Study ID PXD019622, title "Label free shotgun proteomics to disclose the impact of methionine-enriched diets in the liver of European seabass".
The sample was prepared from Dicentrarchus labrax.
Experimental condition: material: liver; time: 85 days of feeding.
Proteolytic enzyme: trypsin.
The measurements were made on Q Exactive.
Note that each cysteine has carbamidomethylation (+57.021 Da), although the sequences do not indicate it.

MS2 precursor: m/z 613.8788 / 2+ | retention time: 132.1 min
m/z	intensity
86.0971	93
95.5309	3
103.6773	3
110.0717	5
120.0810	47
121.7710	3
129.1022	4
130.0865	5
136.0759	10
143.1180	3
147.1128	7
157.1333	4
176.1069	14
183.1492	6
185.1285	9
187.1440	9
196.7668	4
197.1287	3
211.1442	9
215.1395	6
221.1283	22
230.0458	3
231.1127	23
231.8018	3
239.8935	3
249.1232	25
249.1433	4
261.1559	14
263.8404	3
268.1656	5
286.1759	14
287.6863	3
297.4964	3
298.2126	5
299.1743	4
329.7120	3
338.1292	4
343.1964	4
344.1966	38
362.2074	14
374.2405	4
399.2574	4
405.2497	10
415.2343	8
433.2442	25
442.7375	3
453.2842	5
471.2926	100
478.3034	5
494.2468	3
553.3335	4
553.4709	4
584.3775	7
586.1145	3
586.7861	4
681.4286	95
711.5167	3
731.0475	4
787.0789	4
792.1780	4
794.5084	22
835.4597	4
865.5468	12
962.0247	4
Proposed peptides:
1. FTIAIPLPLGGK: 0.99
Mass error: -0.3 ppm | Matched intensity: 83% | Cleavages seen: 9 of 11 | Neutral mass: 1225.743 Da
Marked peaks:
86.0971	93	imm L/I
95.5309	3	unassigned
103.6773	3	unassigned
110.0717	5	unassigned
120.0810	47	imm F
121.7710	3	unassigned
129.1022	4	y1-H2O
130.0865	5	y1-NH3
136.0759	10	unassigned
143.1180	3	unassigned
147.1128	7	y1
157.1333	4	int. IA-CO
176.1069	14	unassigned
183.1492	6	int. IP-CO
185.1285	9	int. IA
187.1440	9	int. TI-CO
196.7668	4	unassigned
197.1287	3	int. TI-H2O
211.1442	9	int. IP
215.1395	6	int. TI
221.1283	22	a2
230.0458	3	unassigned
231.1127	23	b2-H2O
231.8018	3	unassigned
239.8935	3	unassigned
249.1232	25	b2
249.1433	4	unassigned
261.1559	14	y3
263.8404	3	unassigned
268.1656	5	int. PLG
286.1759	14	int. TIA
287.6863	3	unassigned
297.4964	3	unassigned
298.2126	5	int. IAI
299.1743	4	unassigned
329.7120	3	unassigned
338.1292	4	unassigned
343.1964	4	unassigned
344.1966	38	b3-H2O
362.2074	14	b3
374.2405	4	y4
399.2574	4	int. TIAI
405.2497	10	a4
415.2343	8	b4-H2O
433.2442	25	b4
442.7375	3	unassigned
453.2842	5	unassigned
471.2926	100	y5
478.3034	5	int. PLPLG
494.2468	3	unassigned
553.3335	4	unassigned
553.4709	4	unassigned
584.3775	7	y6
586.1145	3	unassigned
586.7861	4	unassigned
681.4286	95	y7
711.5167	3	unassigned
731.0475	4	unassigned
787.0789	4	unassigned
792.1780	4	unassigned
794.5084	22	y8
835.4597	4	unassigned
865.5468	12	y9
962.0247	4	unassigned